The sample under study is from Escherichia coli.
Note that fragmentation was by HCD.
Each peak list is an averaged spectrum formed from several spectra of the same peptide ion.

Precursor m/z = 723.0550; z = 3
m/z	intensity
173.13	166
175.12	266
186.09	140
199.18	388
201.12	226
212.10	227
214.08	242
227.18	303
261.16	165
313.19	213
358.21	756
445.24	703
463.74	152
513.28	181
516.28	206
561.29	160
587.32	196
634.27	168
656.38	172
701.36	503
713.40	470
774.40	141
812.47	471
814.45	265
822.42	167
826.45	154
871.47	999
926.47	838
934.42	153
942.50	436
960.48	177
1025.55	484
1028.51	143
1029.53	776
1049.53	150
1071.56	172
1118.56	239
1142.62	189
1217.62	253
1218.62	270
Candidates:
  GQPS(+27.99)KPFVGVLSAGINAASPNK 0.60
  (+27.99)-GQPSKPFVGVLSAGINAASPNK 0.30
  GQPSK(+27.99)PFVGVLSAGINAASPNK 0.05
From protein: Maltose/maltodextrin-binding periplasmic protein (malE, P0AEX9)
Species: Escherichia coli
Annotated peaks, taking the likeliest candidate:
m/z 261.16: y(2)
m/z 358.21: y(3)
m/z 445.24: y(4)
m/z 516.28: y(5)
m/z 587.32: y(6)
m/z 701.36: y(7)
m/z 814.45: y(8)
m/z 871.47: y(9)
m/z 942.50: y(10)
m/z 1029.53: y(11)
m/z 1142.62: y(12)
m/z 186.09: b(2)
m/z 926.47: b(9)
m/z 463.74: b(9)++
m/z 1025.55: b(10)
m/z 513.28: b(10)++
m/z 826.45: b(17)++
m/z 173.13: internal LS-CO
m/z 201.12: internal LS
m/z 212.10: internal PN